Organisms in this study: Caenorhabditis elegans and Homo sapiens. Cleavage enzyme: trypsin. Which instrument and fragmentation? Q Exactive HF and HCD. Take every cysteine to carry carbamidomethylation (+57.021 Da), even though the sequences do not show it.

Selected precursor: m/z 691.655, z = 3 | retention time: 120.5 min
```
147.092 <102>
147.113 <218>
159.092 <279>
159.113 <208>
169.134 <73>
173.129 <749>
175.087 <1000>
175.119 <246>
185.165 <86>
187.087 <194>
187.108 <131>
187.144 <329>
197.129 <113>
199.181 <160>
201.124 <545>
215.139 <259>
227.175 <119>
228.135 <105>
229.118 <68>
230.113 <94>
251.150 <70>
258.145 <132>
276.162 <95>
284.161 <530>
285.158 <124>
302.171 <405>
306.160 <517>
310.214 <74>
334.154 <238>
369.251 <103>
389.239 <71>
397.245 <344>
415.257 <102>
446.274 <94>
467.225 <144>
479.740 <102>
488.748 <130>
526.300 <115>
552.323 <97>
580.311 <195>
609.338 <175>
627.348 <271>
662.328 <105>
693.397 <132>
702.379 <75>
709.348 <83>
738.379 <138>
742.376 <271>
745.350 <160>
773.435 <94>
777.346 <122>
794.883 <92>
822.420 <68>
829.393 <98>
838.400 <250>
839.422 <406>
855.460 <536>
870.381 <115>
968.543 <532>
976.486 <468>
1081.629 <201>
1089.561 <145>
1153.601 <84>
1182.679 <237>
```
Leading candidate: FWSVDDSM[Oxidation]IHTEYSALR
Certainty: very strong, 99%
Theoretical neutral mass: 2071.9309 Da; Matched intensity: 24%; Backbone bonds with an ion: 10 of 16; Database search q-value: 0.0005; From protein: 4-hydroxyphenylpyruvate dioxygenase (hpd-1, Q22633); Position in protein: 208-224; Measured neutral mass: 2071.943 Da
Interpreted peaks: immonium W at 159.092, y1 at 175.119, a2 at 306.160, b2 at 334.154, y4 at 446.274, y8-H2O 2+ at 479.740, y8 2+ at 488.748, y5 at 609.338, y11 2+ at 662.328, y6 at 738.379, y13-CH4SO 2+ at 745.350, y13 2+ at 777.346, y7 at 839.422, y8 at 976.486, y9 at 1089.561